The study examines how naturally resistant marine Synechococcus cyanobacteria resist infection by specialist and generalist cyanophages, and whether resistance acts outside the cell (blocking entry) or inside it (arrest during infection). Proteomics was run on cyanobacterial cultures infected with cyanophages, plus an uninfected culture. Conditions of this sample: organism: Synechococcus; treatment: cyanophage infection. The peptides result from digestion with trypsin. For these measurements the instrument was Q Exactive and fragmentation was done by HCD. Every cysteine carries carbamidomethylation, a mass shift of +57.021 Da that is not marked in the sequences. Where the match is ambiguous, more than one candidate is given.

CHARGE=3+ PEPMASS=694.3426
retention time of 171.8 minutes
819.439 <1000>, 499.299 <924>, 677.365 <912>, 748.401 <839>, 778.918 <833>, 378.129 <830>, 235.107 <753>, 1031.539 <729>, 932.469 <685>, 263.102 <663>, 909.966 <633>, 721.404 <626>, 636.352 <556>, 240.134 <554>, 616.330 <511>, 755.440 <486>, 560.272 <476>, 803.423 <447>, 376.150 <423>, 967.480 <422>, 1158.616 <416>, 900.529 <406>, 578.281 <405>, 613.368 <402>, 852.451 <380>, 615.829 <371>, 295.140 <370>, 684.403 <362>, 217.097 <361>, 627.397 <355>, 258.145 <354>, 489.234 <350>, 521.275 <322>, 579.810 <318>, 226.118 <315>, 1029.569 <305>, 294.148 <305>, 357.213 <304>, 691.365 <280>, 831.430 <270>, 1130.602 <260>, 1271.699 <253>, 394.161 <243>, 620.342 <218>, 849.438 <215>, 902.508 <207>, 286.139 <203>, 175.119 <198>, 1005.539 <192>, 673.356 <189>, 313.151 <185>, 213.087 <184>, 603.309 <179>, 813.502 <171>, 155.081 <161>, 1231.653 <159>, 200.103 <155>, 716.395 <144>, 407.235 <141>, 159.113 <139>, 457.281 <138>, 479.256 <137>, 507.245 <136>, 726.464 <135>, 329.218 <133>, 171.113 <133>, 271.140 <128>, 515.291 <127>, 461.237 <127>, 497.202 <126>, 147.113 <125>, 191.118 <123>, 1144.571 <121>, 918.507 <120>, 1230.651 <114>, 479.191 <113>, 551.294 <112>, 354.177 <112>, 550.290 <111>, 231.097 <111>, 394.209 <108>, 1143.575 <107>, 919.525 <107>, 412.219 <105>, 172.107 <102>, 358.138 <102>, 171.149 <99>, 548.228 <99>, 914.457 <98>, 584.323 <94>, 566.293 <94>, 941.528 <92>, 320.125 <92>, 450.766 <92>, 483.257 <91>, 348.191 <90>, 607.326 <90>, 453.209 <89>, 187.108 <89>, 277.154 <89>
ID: FDDFDGLLEESSVKPVQR - almost certain, 99%
Mods: none
Chemical formula: C92H141N23O32
Monoisotopic mass: 2080.0113 Da
Error: -2.6 ppm
Bond coverage: 14 of 17
Order not shown by the fragments: G6-L7, P15-Q17
Explained peaks: {"y1": 175.12, "a2": 235.11, "b2": 263.10, "int. DGL": 286.14, "int. FDG": 320.13, "b3": 378.13, "y8(2+)": 450.77, "y4": 499.30, "y9(2+)": 515.29, "y10(2+)": 579.81, "y5": 627.40, "y11(2+)": 636.35, "y13(2+)": 721.40, "y6": 726.46, "y14(2+)": 778.92, "y7": 813.50, "y15(2+)": 852.45, "y8": 900.53, "y16(2+)": 909.97, "y17(2+)": 967.48, "y9": 1029.57, "y10": 1158.62, "y11": 1271.70}
Probably co-isolated: ETYLALGTPGASVAAGVNLM[+15.9949]K [z=3] - y1 147.11, b2 231.10, y2 294.15, b3 394.16, y3 407.24, b4 507.25, y4 521.28, b5 578.28, y5 620.34, y6 677.37, b6 691.37, y7 748.40, y8 819.44, b8 849.44, y9 918.51, y10 1005.54, y13 1230.65